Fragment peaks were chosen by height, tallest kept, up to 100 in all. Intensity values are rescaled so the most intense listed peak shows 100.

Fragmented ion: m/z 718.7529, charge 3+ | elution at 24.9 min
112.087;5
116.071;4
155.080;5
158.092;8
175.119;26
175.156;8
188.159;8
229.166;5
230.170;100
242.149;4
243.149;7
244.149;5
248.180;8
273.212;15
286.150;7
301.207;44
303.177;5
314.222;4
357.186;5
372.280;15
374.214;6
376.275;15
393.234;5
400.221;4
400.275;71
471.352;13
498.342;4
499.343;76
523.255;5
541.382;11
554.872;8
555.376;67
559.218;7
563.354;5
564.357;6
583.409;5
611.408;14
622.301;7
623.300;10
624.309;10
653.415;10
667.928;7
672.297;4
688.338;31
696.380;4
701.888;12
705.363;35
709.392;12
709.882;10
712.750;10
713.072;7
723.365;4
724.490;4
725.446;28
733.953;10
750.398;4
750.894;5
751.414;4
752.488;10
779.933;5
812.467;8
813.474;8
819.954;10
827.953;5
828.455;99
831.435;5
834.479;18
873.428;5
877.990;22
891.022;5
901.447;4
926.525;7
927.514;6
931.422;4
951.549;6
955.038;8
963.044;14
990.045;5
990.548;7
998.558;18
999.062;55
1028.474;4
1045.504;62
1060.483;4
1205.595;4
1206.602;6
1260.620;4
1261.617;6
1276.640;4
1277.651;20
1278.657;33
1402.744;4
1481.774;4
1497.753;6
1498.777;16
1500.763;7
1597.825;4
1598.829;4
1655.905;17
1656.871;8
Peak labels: y1 +R at 175.12 | y3 +GA at 303.18 | y4 +A at 374.21 | y5++ +I at 244.15 | y6 +W[Dioxidation] at 705.36 | y9 +PQD at 1045.50 | y9++ at 523.26 | y10 +K[TMT6plex] at 1402.74 | y10++ at 701.89 | y11++ +V at 751.41 | y12++ +G at 779.93 | y13 +P at 1655.91 | y13++ at 828.46 | y14++ +V at 877.99 | y15++ +V at 927.51 | b1 +[TMT6plex]-A at 301.21 | b2 +V at 400.28 | b3 +V at 499.34 | b5 +PG at 653.42 | b6 +V at 752.49 | b7++ +K[TMT6plex] at 555.38 | b9++ +PQ at 667.93 | b10++ +D at 725.45 | b11++ +W[Dioxidation] at 834.48 | b12++ +I at 891.02 | b13++ +A at 926.53 | b14++ +G at 955.04 | y1-NH3 at 158.09 | y3-NH3 at 286.15 | y4-NH3 at 357.19 | y6-NH3 at 688.34 | y8-NH3 at 931.42 | y9-NH3 at 1028.47 | y13-NH3++ at 819.95 | a1 at 273.21 | a2 at 372.28 | a3 at 471.35 | a6 at 724.49 | p-H2O+++ at 712.75 | p-NH3+++ at 713.07 | int(PG) at 155.08 | int(IAG) at 242.15 | int(PQDW[Dioxidation]) at 559.22 | int(PGVK[TMT6plex]) at 611.41 | int(PQDW[Dioxidation]I) at 672.30 | imm. R-NH3 at 112.09 | tag ion at 230.17
Proposed sequence: [TMT6plex]-AVVPGVK[TMT6plex]PQDW[Dioxidation]IAGAR
P(correct): 90%
Mods: a TMT 6/10/11-plex tag on the N-terminus, a TMT 6/10/11-plex tag on K7 and dioxidation on W11; Chemical formula: C92[13C]8H162N24[15N]2O26; Calculated monoisotopic mass: 2153.2363 Da; Mass error: +0.3 ppm; Explained intensity: 67%; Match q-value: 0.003; Source protein: Endoplasmic reticulum membrane protein complex subunit 7 (EMC7, E1C0R9); Position in protein: 55-70; Neutral mass: 2153.237 Da

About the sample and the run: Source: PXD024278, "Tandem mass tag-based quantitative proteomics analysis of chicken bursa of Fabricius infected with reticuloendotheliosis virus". Sample from Gallus gallus. Recorded for this sample: strain: specific-pathogen-free chicken; material: bursa of Fabricius; fraction: 5. The protease here was trypsin. Instrument and fragmentation method: Q Exactive Plus, HCD.